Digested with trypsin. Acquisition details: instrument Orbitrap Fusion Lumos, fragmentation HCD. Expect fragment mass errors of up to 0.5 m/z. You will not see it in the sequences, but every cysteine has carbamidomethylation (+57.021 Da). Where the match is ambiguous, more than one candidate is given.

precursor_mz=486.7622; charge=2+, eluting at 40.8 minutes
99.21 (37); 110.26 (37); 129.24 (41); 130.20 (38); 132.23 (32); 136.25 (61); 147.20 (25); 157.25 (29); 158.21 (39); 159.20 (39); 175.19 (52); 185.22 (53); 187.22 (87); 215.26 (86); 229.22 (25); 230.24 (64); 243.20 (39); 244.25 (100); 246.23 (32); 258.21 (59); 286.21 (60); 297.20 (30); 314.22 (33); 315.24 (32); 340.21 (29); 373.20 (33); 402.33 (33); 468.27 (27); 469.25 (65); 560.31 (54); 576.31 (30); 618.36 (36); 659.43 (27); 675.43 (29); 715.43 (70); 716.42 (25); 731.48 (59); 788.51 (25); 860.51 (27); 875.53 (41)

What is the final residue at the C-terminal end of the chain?
Lysine (K)

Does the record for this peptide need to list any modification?
No reportable modification.

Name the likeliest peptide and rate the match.
AWDVVSAPK
Reliability: near certain, 99%
Next best: n/a

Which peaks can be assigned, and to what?
147.20 y1, 244.25 y2, 402.33 y4, 715.43 y7, 258.21 b2, 373.20 b3, 230.24 a2, 159.20 imm W, 716.42 y7 M+1

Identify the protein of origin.
Uncharacterized protein (Tb11.02.4810, Q384X3), residues 437 to 445.